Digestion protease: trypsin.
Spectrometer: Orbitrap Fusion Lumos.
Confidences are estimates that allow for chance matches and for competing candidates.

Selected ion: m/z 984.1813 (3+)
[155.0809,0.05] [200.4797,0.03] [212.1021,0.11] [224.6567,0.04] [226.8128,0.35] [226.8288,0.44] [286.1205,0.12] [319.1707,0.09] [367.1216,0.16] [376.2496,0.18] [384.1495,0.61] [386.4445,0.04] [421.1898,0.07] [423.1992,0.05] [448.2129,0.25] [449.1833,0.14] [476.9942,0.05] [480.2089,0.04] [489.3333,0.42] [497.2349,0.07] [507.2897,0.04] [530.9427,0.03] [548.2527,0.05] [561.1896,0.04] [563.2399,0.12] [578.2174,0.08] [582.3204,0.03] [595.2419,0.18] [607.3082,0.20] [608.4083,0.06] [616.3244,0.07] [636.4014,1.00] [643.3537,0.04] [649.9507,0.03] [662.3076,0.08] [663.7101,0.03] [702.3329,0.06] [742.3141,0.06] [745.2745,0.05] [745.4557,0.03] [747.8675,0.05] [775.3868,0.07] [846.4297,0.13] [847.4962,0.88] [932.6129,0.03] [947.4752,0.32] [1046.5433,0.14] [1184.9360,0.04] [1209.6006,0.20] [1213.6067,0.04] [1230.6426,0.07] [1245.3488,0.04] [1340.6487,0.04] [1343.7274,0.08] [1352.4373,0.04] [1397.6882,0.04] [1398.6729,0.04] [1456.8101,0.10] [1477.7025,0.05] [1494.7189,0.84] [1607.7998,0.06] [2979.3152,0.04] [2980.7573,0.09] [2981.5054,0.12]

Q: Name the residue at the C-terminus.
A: R, arginine.

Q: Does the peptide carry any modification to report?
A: Yes, namely a TMTpro tag on the N-terminus.

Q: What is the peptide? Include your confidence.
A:
#1 (+304.21)-AIFPNPNGDLLPGMYVTALVDEGSR | 99%

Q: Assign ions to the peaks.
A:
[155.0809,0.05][int. PG] [200.4797,0.03][unknown] [212.1021,0.11][int. PN] [224.6567,0.04][unknown] [226.8128,0.35][unknown] [226.8288,0.44][unknown] [286.1205,0.12][int. PGM] [319.1707,0.09][y3] [367.1216,0.16][unknown] [376.2496,0.18][b1] [384.1495,0.61][int. PNGD] [386.4445,0.04][unknown] [421.1898,0.07][unknown] [423.1992,0.05][int. PNPN] [448.2129,0.25][y4] [449.1833,0.14][int. PGMY] [476.9942,0.05][unknown] [480.2089,0.04][unknown] [489.3333,0.42][b2] [497.2349,0.07][int. PNGDL] [507.2897,0.04][unknown] [530.9427,0.03][unknown] [548.2527,0.05][int. PGMYV] [561.1896,0.04][unknown] [563.2399,0.12][y5] [578.2174,0.08][unknown] [582.3204,0.03][unknown] [595.2419,0.18][int. PNPNGD] [607.3082,0.20][unknown] [608.4083,0.06][a3] [616.3244,0.07][unknown] [636.4014,1.00][b3] [643.3537,0.04][unknown] [649.9507,0.03][unknown] [662.3076,0.08][y6] [663.7101,0.03][unknown] [702.3329,0.06][unknown] [742.3141,0.06][unknown] [745.2745,0.05][unknown] [745.4557,0.03][unknown] [747.8675,0.05][y14^2+] [775.3868,0.07][y7] [846.4297,0.13][y8] [847.4962,0.88][b5] [932.6129,0.03][unknown] [947.4752,0.32][y9] [1046.5433,0.14][y10] [1184.9360,0.04][unknown] [1209.6006,0.20][y11] [1213.6067,0.04][b9-NH3] [1230.6426,0.07][b9] [1245.3488,0.04][unknown] [1340.6487,0.04][y12] [1343.7274,0.08][b10] [1352.4373,0.04][unknown] [1397.6882,0.04][unknown] [1398.6729,0.04][unknown] [1456.8101,0.10][b11] [1477.7025,0.05][y14-NH3] [1494.7189,0.84][y14] [1607.7998,0.06][y15] [2979.3152,0.04][unknown] [2980.7573,0.09][unknown] [2981.5054,0.12][unknown]